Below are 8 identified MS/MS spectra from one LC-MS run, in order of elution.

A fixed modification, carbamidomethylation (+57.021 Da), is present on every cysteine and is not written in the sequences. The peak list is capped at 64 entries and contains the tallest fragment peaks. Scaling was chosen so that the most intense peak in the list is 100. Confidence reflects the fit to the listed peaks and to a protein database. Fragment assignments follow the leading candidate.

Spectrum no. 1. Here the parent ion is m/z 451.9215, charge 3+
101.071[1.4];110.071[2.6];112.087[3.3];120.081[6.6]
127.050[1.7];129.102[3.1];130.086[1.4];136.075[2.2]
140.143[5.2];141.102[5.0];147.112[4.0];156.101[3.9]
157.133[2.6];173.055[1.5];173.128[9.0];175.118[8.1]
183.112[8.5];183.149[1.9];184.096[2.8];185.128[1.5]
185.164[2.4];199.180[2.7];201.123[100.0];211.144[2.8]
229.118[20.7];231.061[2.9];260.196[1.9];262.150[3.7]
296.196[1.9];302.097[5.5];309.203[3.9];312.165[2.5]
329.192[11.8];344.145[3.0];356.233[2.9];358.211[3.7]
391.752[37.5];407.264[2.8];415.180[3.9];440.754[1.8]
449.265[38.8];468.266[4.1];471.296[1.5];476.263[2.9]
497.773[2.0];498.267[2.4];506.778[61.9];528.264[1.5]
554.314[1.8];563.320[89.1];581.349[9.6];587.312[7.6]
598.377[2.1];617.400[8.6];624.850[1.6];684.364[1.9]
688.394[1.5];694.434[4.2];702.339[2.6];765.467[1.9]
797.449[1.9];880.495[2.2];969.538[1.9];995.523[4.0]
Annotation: 175.118 = y1 +R; 329.192 = y3 +PG; 598.377 = y5 +LR; 356.233 = y6++ +L; 391.752 = y7++ +A; 449.265 = y8++ +D; 506.778 = y9++ +D; 563.320 = y10++ +I; 229.118 = b2 +DL; 312.165 = y3-NH3; 468.266 = y4-NH3; 581.349 = y5-NH3; 694.434 = y6-NH3; 765.467 = y7-NH3; 880.495 = y8-NH3; 440.754 = y8-NH3++; 995.523 = y9-NH3; 497.773 = y9-H2O++; 498.267 = y9-NH3++; 554.314 = y10-H2O++; 201.123 = a2; 157.133 = int. AL-CO; 185.128 = int. AL; 231.061 = int. DD; 302.097 = int. DDA; 344.145 = int. IDD; 415.180 = int. IDDA; 112.087 = imm(R-NH3)
Leading candidate: DLIDDALLRPGR
Estimated confidence: near certain, 99%
Cleavages seen: 8 of 11
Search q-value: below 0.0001

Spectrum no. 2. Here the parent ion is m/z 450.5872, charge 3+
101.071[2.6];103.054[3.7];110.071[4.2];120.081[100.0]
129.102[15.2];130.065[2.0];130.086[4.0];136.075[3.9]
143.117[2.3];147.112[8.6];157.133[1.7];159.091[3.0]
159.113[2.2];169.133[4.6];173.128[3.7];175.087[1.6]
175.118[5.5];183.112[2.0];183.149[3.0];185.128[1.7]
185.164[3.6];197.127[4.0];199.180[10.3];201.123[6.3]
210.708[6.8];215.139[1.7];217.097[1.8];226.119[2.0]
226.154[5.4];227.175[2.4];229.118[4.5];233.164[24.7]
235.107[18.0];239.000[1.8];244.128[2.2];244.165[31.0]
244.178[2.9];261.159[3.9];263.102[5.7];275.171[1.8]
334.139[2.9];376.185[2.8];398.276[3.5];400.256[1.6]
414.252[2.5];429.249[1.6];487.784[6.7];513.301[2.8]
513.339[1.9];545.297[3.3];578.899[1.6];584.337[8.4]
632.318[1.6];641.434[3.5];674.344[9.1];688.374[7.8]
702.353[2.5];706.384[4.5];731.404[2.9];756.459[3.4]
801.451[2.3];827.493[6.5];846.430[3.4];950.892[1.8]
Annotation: 147.112 = y1 +K; 244.165 = y2 +P; 400.256 = y4 +GV; 513.339 = y5 +L; 641.434 = y6 +K; 756.459 = y7 +D; 827.493 = y8 +A; 414.252 = y8++; 487.784 = y9++ +F; 545.297 = y10++ +D; 261.159 = b2 +FL; 376.185 = b3 +D; 129.102 = y1-H2O; 130.086 = y1-NH3; 226.154 = y2-H2O; 233.164 = a2; 169.133 = int. VP-CO; 197.127 = int. VP; 201.123 = int. LD-CO; 229.118 = int. LD; 235.107 = int. DF-CO; 244.128 = int. DK; 263.102 = int. DF; 334.139 = int. DFA; 398.276 = int. KLGV; 120.081 = imm(F)
Leading candidate: FLDFADKLGVPK
Estimated confidence: near certain, 99%
Cleavages seen: 9 of 11
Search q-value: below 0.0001

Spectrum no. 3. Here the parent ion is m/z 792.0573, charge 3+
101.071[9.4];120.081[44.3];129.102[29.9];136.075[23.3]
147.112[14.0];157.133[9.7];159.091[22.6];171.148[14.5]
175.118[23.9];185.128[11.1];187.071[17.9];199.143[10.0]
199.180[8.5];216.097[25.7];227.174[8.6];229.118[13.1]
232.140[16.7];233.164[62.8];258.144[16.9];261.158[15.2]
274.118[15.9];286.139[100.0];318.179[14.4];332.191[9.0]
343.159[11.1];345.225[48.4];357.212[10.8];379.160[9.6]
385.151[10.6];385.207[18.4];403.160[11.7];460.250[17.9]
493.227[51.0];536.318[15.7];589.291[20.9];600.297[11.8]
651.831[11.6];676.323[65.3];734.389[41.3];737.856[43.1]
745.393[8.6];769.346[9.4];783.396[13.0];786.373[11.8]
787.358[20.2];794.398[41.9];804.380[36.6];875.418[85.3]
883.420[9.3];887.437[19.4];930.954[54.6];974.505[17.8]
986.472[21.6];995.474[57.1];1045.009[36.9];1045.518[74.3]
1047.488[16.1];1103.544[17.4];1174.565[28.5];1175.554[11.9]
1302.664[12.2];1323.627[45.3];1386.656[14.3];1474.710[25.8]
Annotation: 175.118 = y1 +R; 232.140 = y2 +G; 345.225 = y3 +I; 460.250 = y4 +D; 589.291 = y5 +E; 676.323 = y6 +S; 804.380 = y7 +Q; 875.418 = y8 +A; 1045.518 = y10 +GI; 1174.565 = y11 +E; 1302.664 = y12 +K; 651.831 = y12++; 1474.710 = y14 +GD; 737.856 = y14++; 794.398 = y15++ +I; 887.437 = y16++ +W; 930.954 = y17++ +S; 995.474 = y18++ +E; 1045.009 = y19++ +V; 187.071 = b2 +AD; 286.139 = b3 +V; 385.207 = b4 +V; 787.358 = b7 +ESW; 1386.656 = b13; 986.472 = y18-H2O++; 769.346 = b7-H2O; 258.144 = a3; 357.212 = a4; 786.373 = parent-NH3+++; 157.133 = int. IA-CO; 171.148 = int. VV-CO; 185.128 = int. IA; 199.143 = int. VV; 216.097 = int. QS; 229.118 = int. VE; 274.118 = int. SW; 385.151 = int. ESW-H2O; 403.160 = int. ESW; 101.071 = imm(Q); 159.091 = imm(W)
Leading candidate: ADVVESWIGDKEGIAQSEDIGR
Estimated confidence: near certain, 99%
Cleavages seen: 19 of 21
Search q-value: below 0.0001

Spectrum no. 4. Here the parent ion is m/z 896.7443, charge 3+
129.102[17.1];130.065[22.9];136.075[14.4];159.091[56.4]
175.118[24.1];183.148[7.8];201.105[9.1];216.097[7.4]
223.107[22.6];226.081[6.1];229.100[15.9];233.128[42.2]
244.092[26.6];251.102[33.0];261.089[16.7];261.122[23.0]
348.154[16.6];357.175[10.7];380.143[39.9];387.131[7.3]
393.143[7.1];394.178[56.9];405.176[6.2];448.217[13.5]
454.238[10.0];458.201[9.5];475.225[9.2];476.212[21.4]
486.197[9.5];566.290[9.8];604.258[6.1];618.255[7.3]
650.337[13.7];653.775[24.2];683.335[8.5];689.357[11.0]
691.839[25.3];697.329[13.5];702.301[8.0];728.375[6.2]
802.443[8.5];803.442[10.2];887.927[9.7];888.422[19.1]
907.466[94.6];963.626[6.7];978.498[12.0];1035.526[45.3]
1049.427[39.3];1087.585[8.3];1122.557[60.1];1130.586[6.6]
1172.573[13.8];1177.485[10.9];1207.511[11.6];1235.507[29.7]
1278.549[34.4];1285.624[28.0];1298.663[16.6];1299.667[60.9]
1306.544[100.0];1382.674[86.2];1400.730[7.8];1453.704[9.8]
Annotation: 175.118 = y1 +R; 697.329 = y5; 907.466 = y7 +PI; 454.238 = y7++; 978.498 = y8 +A; 1035.526 = y9 +G; 1122.557 = y10 +S; 1285.624 = y11 +Y; 1382.674 = y12 +P; 691.839 = y12++; 1453.704 = y13 +A; 1049.427 = b9; 1235.507 = b10 +W; 618.255 = b10++; 1306.544 = b11 +A; 653.775 = b11++; 702.301 = b12++ +P; 1207.511 = a10; 1278.549 = a11; 216.097 = int. SGA; 223.107 = int. YS-CO; 233.128 = int. PY-CO; 251.102 = int. YS; 261.122 = int. PY; 348.154 = int. PYS; 405.176 = int. PYSG; 476.212 = int. PYSGA; 136.075 = imm(Y); 159.091 = imm(W)
Leading candidate: TTCNDRETAWAPYSGAPIM[Oxidation]FLDR
Estimated confidence: very likely, 90%
Cleavages seen: 10 of 22
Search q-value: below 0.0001

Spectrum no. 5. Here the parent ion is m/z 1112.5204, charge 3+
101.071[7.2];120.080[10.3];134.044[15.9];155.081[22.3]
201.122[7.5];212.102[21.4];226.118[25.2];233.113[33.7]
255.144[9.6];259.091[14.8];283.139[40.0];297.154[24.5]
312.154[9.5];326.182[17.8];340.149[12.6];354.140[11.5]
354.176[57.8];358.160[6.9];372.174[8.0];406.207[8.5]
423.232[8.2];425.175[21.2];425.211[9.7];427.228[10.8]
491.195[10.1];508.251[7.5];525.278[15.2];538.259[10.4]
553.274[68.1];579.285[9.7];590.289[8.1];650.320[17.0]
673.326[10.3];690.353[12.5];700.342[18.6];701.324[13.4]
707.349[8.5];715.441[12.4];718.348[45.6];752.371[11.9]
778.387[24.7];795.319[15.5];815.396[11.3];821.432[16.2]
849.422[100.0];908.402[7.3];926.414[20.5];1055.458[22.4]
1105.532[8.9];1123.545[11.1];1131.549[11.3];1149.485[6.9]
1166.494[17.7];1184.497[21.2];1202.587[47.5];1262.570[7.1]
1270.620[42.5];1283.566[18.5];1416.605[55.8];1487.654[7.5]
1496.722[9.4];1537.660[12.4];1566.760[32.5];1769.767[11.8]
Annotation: 134.044 = y1 +D; 233.113 = y2 +V; 491.195 = y4 +EE; 1416.605 = y15; 1487.654 = y16 +A; 1769.767 = y20; 590.289 = b6; 718.348 = b8 +GA; 815.396 = b9 +P; 1123.545 = b13; 1270.620 = b14 +F; 1566.760 = b18; 700.342 = b8-H2O; 701.324 = b8-NH3; 1105.532 = b13-H2O; 690.353 = a8; 212.102 = int. PGG; 226.118 = int. GAP; 283.139 = int. GGAP; 297.154 = int. PGAA; 340.149 = int. EEV-H2O; 354.176 = int. PGGAA; 358.160 = int. EEV; 372.174 = int. IEE; 406.207 = int. PPPGG; 553.274 = int. PPPGGF; 101.071 = imm(Q); 120.080 = imm(F)
Leading candidate: LYQGAGGAPPPGGFPGAAPGGAAPGDGGSSGPTIEEVD
Estimated confidence: very likely, 90%
Cleavages seen: 11 of 37
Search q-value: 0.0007

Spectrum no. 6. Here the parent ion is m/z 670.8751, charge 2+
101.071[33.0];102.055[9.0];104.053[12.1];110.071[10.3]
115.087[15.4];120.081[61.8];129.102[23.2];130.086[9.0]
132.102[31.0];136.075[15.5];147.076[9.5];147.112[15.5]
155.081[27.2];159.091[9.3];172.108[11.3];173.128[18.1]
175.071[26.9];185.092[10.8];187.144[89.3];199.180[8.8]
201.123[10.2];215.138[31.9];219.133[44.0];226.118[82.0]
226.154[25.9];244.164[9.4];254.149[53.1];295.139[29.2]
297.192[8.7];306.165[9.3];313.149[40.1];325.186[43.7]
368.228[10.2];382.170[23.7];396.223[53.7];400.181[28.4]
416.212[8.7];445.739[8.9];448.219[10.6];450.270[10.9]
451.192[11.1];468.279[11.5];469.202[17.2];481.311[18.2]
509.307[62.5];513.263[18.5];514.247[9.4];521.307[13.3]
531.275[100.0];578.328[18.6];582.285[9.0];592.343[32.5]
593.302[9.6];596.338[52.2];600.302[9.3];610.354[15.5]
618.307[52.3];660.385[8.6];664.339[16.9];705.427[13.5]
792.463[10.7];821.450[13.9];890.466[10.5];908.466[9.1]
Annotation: 132.102 = y1 +I; 219.133 = y2 +S; 306.165 = y3 +S; 531.275 = y5 +PQ; 618.307 = y6 +S; 215.138 = b2 +TL; 468.279 = b5 +PGV; 610.354 = b7 +AA; 201.123 = y2-H2O; 416.212 = y4-H2O; 513.263 = y5-H2O; 514.247 = y5-NH3; 600.302 = y6-H2O; 450.270 = b5-H2O; 521.307 = b6-H2O; 592.343 = b7-H2O; 705.427 = b8-H2O; 792.463 = b9-H2O; 187.144 = a2; 254.149 = int. PGV; 295.139 = int. SPQ-H2O; 313.149 = int. SPQ; 325.186 = int. PGVA; 396.223 = int. PGVAA; 400.181 = int. SPQS; 509.307 = int. PGVAAL; 101.071 = imm(Q)
Leading candidate: TLPGVAALSPQSSI
Estimated confidence: near certain, 99%
Cleavages seen: 8 of 13
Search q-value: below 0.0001

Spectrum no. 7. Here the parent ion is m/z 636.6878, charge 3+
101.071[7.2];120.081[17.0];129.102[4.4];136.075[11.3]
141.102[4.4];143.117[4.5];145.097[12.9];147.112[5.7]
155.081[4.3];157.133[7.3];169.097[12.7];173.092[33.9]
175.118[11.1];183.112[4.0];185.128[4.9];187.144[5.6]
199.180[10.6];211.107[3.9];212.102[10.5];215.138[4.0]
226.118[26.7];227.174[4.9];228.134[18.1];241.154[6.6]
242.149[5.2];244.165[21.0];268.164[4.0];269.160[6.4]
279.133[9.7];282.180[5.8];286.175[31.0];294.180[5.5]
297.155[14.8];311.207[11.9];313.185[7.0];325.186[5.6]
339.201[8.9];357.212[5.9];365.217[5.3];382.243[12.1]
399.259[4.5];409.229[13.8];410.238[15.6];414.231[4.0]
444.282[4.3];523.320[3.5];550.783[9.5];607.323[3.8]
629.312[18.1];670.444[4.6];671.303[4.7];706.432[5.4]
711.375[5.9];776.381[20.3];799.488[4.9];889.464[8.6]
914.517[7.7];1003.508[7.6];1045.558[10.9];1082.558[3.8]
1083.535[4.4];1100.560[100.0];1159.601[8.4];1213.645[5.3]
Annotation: 175.118 = y1 +R; 409.229 = y3 +PH; 629.312 = y5 +GY; 776.381 = y6 +F; 889.464 = y7 +L; 1003.508 = y8 +N; 1100.560 = y9 +P; 550.783 = y9++; 1213.645 = y10 +L; 607.323 = y10++; 173.092 = b2 +TA; 286.175 = b3 +I; 399.259 = b4 +I; 1083.535 = y9-NH3; 155.081 = b2-H2O; 268.164 = b3-H2O; 145.097 = a2; 141.102 = int. PA-CO; 157.133 = int. AI-CO; 169.097 = int. PA; 185.128 = int. AI; 199.180 = int. II-CO; 212.102 = int. PN; 226.118 = int. AGP; 227.174 = int. II; 228.134 = int. NL; 242.149 = int. IAG; 282.180 = int. PAL; 297.155 = int. AGPA; 325.186 = int. LPN; 339.201 = int. IAGP; 120.081 = imm(F); 136.075 = imm(Y)
Leading candidate: TAIIAGPALPNLFGYPHR
Estimated confidence: near certain, 99%
Cleavages seen: 11 of 17
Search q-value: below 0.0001

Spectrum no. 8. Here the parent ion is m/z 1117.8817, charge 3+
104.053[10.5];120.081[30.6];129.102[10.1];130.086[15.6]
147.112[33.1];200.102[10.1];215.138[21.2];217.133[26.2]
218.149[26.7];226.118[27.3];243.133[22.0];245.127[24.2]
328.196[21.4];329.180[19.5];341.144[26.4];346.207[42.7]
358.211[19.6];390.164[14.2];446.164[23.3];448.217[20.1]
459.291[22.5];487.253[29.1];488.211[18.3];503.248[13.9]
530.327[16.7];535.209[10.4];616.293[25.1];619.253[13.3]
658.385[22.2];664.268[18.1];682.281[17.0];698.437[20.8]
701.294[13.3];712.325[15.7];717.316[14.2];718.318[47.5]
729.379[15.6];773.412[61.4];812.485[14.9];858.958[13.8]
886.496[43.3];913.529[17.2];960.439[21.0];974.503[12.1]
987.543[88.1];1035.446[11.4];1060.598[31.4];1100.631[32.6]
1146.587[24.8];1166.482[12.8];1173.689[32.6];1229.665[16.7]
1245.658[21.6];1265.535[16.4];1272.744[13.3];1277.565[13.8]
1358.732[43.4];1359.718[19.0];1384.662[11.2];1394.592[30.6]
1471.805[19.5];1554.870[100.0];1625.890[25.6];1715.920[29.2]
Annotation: 147.112 = y1 +K; 218.149 = y2 +A; 346.207 = y3 +Q; 459.291 = y4 +I; 530.327 = y5 +A; 658.385 = y6 +Q; 773.412 = y7 +D; 886.496 = y8 +L; 987.543 = y9 +T; 1100.631 = y10 +L; 1229.665 = y11 +E; 1471.805 = y13 +LE; 1715.920 = y15 +PF; 243.133 = b2 +EI; 960.439 = b8; 1277.565 = b11 +TSE; 129.102 = y1-H2O; 130.086 = y1-NH3; 328.196 = y3-H2O; 329.180 = y3-NH3; 712.325 = b6-H2O; 215.138 = a2; 200.102 = int. QA; 217.133 = int. PF-CO; 245.127 = int. PF; 341.144 = int. PEN; 358.211 = int. PFL; 487.253 = int. EPFL; 488.211 = int. PENF; 616.293 = int. PFLEE; 619.253 = int. PENFM; 718.318 = int. PENFMV; 729.379 = int. PFLEEL; 104.053 = imm(M); 120.081 = imm(F)
Leading candidate: EIPENFMVTSEMVEPFLEELTLDQAIQAK
Estimated confidence: near certain, 99%
Cleavages seen: 16 of 28
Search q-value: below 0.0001

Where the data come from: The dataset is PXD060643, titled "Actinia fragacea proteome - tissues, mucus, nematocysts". organism=Actinia fragacea. Sample conditions: material: nematocysts; extract: SDT buffer protein extract, trypsin digest. The protein sample was treated with trypsin for digestion. The peptides were measured on Q Exactive HF.